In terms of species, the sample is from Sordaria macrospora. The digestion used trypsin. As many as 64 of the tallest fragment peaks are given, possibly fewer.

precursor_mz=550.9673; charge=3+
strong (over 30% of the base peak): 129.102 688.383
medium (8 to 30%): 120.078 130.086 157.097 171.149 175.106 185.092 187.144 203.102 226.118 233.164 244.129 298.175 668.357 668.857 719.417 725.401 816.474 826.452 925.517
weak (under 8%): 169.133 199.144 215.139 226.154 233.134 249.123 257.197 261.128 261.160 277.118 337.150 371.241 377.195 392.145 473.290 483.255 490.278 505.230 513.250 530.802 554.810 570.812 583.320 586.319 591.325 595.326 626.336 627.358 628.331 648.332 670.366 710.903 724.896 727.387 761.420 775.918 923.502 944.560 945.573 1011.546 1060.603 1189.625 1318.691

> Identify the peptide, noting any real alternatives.
TTIFEDKKPTLMAR
Conf.: 99%

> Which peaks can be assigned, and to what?
* 688.383 = y6
* 187.144 = int. TI-CO
* 816.474 = y7
* 175.106 = a2
* 203.102 = b2
* 668.357 = y11++
* 244.129 = int. DK
* 298.175 = b3-H2O
* 185.092 = b2-H2O
* 120.078 = imm F
* 233.164 = int. IF-CO
* 591.325 = y5
* 392.145 = int. FED
* 490.278 = y4
* 215.139 = int. TI
* 1318.691 = y11-NH3
* 261.160 = int. IF
* 724.896 = y12++
* 277.118 = int. FE
* 377.195 = y3
* 257.197 = int. KK
* 249.123 = int. FE-CO
* 944.560 = y8
* 226.154 = int. KP
* 670.366 = y6-H2O
* 505.230 = int. IFED
Likely also present: VVLDDGKVTVLSNHR (3+, m/z 551.31): b2 199.144, y4 513.250, y5 626.336, y6 725.401, y7 826.452, y8 925.517